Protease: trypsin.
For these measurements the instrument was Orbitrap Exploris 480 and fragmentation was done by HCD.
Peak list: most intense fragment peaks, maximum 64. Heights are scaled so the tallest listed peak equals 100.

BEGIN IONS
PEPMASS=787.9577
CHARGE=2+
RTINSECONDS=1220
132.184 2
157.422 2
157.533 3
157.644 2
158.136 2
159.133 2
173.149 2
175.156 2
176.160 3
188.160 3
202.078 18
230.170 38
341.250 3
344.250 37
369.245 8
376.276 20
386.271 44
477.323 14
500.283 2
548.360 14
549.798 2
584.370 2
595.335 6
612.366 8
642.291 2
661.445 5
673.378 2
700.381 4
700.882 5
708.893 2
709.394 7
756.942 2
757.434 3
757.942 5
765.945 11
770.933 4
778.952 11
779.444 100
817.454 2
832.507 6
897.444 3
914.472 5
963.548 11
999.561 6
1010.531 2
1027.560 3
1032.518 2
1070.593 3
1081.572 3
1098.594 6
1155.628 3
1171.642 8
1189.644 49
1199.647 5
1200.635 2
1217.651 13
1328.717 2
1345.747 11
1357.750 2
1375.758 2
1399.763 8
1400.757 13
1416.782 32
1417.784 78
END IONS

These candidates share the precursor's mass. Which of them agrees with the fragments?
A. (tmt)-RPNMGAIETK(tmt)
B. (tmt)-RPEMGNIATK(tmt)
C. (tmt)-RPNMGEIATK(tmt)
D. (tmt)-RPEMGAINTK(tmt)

Candidate B. Matched b and y ion counts: 8 for A, 14 for B, 12 for C and 11 for D.

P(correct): 99%
Peak labels: 230.170: tag ion, 376.276: y1+, 386.271: b1+, 477.323: y2+, 548.360: y3+, 549.798: b8++, 584.370: a3+, 612.366: b3+, 642.291: PEMGNI internal, 661.445: y4+, 778.952: precursor-H2O++, 779.444: precursor-NH3++, 832.507: y6+, 897.444: b6-NH3+, 914.472: b6+, 963.548: y7+, 999.561: a7+, 1010.531: b7-NH3+, 1027.560: b7+, 1070.593: a8+, 1081.572: b8-NH3+, 1098.594: b8+, 1171.642: y9-H2O+, 1189.644: y9+, 1199.647: b9+